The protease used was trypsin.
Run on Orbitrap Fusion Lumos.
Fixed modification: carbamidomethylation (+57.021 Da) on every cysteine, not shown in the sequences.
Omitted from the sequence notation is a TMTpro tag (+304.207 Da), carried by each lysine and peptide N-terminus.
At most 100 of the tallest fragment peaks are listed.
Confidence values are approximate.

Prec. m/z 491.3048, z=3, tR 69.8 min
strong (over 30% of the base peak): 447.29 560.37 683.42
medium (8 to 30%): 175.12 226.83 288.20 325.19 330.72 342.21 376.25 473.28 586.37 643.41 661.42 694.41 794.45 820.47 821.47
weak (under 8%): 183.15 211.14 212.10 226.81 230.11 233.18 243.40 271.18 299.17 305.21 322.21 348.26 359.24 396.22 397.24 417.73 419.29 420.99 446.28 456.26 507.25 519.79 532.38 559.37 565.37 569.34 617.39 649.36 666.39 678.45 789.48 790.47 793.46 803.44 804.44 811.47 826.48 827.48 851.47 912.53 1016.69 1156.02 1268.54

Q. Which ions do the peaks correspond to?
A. y1 +R at 175.12 | y2 +L at 288.20 | y3 +A at 359.24 | y4 +N at 473.28 | y5 +L at 586.37 | y6 +P at 683.42 | y6^2 at 342.21 | y7 +Q at 811.47 | y8 +T at 912.53 | b1 +A at 376.25 | b2 +A at 447.29 | b3 +L at 560.37 | b4 +T at 661.42 | b5 +Q at 789.48 | y2-17 at 271.18 | y4-17 at 456.26 | y5-17 at 569.34 | y6-17 at 666.39 | y7-17 at 794.45 | b4-18 at 643.41 | a1 at 348.26 | a2 at 419.29 | a3 at 532.38 | internal PL-28 at 183.15 | internal PL at 211.14 | internal TQ-18 at 212.10 | internal TQ at 230.11 | internal LNA at 299.17 | internal PLN at 325.19 | internal PLNA at 396.22 | whole tag at 305.21

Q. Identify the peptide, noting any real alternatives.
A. AALTQPLNALR
Assignment confidence: 0.90

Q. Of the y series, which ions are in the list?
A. y1, y2, y3, y4, y5, y6, y7 and y8.

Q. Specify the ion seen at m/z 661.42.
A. Ion b4 is the peak at m/z 661.42: the first 4 residues (AALT), charge 1+.

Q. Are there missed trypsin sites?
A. Count: 0.

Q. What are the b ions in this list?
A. b1, b2, b3, b4 and b5.